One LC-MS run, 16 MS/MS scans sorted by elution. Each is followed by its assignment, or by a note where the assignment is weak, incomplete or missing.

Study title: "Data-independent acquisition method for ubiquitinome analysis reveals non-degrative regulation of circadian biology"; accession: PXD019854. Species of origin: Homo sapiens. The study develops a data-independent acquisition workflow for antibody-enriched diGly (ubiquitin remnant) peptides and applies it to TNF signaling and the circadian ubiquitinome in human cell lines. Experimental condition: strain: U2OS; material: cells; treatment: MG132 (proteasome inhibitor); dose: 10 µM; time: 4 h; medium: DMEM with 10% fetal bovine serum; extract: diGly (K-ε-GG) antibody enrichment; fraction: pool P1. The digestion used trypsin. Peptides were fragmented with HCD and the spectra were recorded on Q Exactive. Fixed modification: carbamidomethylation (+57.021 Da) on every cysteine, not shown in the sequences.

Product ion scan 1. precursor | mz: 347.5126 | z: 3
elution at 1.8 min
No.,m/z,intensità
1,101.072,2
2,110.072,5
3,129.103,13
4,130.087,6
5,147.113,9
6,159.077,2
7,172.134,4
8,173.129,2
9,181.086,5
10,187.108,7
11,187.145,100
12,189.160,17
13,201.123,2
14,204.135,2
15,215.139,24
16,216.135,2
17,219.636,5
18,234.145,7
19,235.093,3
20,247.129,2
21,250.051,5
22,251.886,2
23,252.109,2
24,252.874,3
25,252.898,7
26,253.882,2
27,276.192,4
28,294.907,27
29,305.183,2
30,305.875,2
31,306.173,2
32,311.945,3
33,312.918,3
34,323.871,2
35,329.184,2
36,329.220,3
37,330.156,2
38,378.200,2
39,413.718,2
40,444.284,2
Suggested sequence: DVASGHK[+114.0429]GR
Conf.: 45%
Observed mass: 1039.516 Da
Fragment annotation:
110.072 → imm. H
187.108 → a2
306.173 → y4(2+)
378.200 → y6(2+)
413.718 → y7(2+)

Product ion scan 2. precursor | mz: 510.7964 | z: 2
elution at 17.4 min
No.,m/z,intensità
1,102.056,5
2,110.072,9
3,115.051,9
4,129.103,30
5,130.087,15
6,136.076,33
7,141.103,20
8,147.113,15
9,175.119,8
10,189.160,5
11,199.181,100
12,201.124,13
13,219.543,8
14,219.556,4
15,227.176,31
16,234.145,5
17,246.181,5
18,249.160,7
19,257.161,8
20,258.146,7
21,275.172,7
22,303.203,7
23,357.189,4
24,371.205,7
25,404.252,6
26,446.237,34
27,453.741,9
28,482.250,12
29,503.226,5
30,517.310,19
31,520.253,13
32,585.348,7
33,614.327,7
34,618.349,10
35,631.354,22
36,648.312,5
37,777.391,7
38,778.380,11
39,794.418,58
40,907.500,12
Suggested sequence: LLYNK[+114.0429]QK
Conf.: 98%
Mods: a diglycine remnant of ubiquitin on K5
Theoretical neutral mass: 1019.5764 Da
Precursor error: +1.8 ppm
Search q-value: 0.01
Observed mass: 1019.578 Da
Fragment annotation:
129.103 → y1-H2O
130.087 → y1-NH3
136.076 → imm. Y
147.113 → y1
199.181 → a2
227.176 → b2
257.161 → y2-H2O
258.146 → y2-NH3
275.172 → y2
357.189 → NK[+114.0429] internal
371.205 → K[+114.0429]Q internal
517.310 → y3
520.253 → YNK[+114.0429] internal
614.327 → y4-NH3
631.354 → y4
648.312 → YNK[+114.0429]Q internal
777.391 → y5-NH3
794.418 → y5
907.500 → y6

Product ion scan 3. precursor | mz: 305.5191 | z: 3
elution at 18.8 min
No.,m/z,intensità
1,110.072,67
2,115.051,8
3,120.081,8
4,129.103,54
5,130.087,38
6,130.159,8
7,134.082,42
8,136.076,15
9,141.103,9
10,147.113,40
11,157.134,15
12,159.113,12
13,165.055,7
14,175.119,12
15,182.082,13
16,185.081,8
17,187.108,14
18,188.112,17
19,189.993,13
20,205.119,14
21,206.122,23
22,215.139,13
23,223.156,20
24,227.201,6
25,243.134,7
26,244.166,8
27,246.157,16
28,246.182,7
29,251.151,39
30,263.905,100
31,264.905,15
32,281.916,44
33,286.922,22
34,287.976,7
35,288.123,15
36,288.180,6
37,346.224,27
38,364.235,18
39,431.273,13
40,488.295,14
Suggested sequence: LEAIK[+114.0429]AR
Conf.: 45%
Observed mass: 913.535 Da
Fragment annotation:
175.119 → y1
215.139 → a2
243.134 → b2
246.157 → y2
488.295 → y3

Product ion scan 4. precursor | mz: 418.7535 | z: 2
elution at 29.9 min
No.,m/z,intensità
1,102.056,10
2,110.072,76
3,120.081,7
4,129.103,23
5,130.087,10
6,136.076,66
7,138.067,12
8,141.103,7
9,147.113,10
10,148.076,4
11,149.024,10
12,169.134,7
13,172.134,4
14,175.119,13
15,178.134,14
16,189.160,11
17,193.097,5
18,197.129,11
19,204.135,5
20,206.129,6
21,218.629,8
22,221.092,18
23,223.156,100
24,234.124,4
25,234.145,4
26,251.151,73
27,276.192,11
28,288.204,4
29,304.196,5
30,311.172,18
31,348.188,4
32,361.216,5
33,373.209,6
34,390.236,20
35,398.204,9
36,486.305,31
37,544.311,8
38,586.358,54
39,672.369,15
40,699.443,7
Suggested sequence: not identified
Observed mass: 835.492 Da

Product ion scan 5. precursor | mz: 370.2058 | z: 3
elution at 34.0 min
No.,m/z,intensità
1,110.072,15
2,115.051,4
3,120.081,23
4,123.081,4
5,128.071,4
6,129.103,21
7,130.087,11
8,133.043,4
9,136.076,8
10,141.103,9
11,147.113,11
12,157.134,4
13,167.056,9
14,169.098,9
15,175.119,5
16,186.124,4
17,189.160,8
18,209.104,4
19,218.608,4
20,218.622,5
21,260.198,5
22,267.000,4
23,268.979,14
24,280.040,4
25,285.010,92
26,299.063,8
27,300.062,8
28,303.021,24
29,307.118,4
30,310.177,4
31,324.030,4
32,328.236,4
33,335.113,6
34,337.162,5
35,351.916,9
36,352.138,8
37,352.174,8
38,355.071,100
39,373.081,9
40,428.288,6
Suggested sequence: AHQLCAPALK
Conf.: 45%
Observed mass: 1107.596 Da
Fragment annotation:
110.072 → imm. H
129.103 → y1-H2O
130.087 → y1-NH3
133.043 → imm. C(cam)
147.113 → y1
209.104 → b2
260.198 → y2
337.162 → b3
428.288 → y4

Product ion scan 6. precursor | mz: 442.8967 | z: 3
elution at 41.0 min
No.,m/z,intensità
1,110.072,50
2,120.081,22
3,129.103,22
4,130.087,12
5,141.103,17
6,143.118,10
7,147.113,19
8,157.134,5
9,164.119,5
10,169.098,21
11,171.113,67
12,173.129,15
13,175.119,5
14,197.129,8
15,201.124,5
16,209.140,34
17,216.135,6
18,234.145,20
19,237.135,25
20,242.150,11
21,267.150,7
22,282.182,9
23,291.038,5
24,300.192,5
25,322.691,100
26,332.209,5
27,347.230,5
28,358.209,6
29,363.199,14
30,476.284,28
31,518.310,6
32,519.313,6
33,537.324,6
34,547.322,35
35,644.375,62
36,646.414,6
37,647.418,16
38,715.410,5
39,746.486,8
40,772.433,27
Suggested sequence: none found
Observed mass: 1325.668 Da
Some peaks fit a peptide that may have been co-isolated: LGAPALTSR [z=2] - b2 171.113, y1 175.119, b3 242.150, y3 363.199, y4 476.284, y5 547.322, y6 644.375, y7 715.410, y8 772.433

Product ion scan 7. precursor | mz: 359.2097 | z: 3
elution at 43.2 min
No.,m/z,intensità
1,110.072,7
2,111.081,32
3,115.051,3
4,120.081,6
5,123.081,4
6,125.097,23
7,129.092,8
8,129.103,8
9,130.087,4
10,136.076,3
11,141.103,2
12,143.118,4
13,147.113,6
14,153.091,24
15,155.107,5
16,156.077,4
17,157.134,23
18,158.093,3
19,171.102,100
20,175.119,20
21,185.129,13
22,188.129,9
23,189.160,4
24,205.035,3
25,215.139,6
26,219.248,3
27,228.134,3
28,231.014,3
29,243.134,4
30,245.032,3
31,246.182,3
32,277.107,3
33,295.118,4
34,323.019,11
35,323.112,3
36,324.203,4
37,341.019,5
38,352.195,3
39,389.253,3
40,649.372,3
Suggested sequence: LALELM[+15.9949]K[+114.0429]K
Conf.: 35%
Observed mass: 1074.607 Da
Fragment annotation:
129.103 → y1-H2O
130.087 → y1-NH3
147.113 → y1
157.134 → a2
185.129 → b2
389.253 → y2
649.372 → y4

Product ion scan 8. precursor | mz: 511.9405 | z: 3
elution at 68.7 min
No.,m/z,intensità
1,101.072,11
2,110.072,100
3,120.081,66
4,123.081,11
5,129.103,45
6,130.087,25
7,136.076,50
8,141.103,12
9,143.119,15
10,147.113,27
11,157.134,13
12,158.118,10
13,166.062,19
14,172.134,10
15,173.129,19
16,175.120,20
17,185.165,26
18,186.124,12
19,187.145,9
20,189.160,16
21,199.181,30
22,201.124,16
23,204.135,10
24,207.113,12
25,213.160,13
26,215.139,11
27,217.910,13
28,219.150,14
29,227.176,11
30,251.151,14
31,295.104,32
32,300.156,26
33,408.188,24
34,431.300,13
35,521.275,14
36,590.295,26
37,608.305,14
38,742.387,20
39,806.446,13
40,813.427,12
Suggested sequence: not identified
Observed mass: 1532.800 Da

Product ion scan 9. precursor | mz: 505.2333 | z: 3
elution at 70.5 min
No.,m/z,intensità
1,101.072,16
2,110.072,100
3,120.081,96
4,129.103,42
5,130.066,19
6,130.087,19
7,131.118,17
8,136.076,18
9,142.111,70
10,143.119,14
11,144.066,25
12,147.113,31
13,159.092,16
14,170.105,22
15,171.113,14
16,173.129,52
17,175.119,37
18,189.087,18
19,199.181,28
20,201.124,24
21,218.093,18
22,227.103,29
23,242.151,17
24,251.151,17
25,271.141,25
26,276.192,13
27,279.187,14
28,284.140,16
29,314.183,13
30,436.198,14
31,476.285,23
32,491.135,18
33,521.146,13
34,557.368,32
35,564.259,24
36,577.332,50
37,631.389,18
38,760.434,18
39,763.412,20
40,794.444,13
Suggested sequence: none found
Observed mass: 1512.678 Da

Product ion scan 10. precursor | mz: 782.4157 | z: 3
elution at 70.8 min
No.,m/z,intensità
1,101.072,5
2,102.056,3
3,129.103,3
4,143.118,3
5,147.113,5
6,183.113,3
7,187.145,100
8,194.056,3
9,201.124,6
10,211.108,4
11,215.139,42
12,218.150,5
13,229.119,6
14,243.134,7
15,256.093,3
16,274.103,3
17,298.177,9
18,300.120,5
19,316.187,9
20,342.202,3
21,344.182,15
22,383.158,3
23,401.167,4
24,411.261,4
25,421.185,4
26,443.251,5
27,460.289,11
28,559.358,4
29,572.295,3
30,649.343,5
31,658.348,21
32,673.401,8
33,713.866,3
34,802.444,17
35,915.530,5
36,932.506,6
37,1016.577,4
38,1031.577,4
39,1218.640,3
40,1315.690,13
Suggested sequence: no confident match
Observed mass: 2344.225 Da

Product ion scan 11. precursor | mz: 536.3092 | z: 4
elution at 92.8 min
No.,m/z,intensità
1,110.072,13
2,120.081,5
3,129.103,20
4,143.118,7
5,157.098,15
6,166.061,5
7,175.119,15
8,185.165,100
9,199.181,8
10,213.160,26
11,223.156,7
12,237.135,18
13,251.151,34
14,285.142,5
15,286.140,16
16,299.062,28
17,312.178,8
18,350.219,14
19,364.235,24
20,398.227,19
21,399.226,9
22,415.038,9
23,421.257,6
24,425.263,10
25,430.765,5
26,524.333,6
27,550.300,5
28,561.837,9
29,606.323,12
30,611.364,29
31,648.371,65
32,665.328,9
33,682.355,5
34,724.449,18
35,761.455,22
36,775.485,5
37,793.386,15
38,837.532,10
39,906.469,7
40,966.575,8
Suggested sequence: no confident match
Observed mass: 2141.208 Da

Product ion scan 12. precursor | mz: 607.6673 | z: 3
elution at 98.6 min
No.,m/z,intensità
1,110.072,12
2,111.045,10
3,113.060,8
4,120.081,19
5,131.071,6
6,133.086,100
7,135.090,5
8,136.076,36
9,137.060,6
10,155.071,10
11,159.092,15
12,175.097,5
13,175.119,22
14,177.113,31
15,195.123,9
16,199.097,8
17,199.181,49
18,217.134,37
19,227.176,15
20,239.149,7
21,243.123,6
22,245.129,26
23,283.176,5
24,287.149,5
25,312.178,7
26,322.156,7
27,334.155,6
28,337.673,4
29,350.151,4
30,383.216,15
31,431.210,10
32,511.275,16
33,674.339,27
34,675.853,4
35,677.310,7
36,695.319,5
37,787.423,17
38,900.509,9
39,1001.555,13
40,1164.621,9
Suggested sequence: unknown
Observed mass: 1819.980 Da

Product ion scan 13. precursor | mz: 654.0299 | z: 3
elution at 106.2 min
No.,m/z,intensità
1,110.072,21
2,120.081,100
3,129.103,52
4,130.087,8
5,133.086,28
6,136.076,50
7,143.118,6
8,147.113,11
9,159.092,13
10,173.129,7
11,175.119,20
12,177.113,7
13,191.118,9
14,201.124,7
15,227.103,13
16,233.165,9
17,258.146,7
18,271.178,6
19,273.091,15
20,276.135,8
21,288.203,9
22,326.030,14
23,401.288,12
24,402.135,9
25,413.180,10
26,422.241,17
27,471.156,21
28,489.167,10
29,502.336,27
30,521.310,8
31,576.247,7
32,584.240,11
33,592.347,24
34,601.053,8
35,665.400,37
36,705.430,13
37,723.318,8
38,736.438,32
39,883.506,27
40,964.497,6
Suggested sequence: no reliable match
Observed mass: 1959.068 Da

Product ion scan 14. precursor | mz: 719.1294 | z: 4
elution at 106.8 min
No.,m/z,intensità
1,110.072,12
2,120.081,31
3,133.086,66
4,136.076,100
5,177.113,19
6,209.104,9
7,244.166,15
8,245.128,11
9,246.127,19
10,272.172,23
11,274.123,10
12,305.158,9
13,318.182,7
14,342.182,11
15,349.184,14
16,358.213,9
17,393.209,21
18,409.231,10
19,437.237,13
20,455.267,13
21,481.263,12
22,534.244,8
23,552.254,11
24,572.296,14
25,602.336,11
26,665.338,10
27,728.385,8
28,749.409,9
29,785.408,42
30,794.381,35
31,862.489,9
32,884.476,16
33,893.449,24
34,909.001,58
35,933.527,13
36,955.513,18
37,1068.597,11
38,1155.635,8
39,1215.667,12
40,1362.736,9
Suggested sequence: none found
Observed mass: 2872.488 Da
Some peaks fit a peptide that may have been co-isolated: AHQNTLEVYPPFLFFLAVGGVYHPR [z=4] - b2 209.104, y2 272.172, y3 409.231, b5 552.254, y4 572.296, b6 665.338, y6 728.385, y7 785.408, b7 794.381, y8 884.476, b8 893.449, y9 955.513, y10 1068.597, y11 1215.667, y12 1362.736

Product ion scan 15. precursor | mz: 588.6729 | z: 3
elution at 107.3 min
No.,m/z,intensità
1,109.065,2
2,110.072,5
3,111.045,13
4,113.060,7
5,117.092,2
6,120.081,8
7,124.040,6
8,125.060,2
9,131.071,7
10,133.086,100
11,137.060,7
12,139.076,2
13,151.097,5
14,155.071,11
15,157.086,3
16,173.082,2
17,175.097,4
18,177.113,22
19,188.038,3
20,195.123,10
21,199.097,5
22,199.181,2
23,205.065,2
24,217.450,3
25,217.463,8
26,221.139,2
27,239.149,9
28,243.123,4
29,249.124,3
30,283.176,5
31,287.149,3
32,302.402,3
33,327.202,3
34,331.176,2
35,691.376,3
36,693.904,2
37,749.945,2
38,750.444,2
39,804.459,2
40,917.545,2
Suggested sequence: no peptide assigned
Observed mass: 1762.997 Da

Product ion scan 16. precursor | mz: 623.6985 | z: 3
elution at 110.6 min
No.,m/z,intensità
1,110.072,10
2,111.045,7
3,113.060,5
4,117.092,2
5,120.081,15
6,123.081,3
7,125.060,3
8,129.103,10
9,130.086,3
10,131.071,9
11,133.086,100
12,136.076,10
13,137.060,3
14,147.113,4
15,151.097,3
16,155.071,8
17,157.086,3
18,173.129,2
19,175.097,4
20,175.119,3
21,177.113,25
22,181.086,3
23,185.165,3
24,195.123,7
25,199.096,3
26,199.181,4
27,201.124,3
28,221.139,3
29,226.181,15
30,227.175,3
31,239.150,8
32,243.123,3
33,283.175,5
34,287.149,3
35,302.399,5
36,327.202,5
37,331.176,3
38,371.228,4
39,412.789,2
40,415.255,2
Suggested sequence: unidentified
Observed mass: 1868.074 Da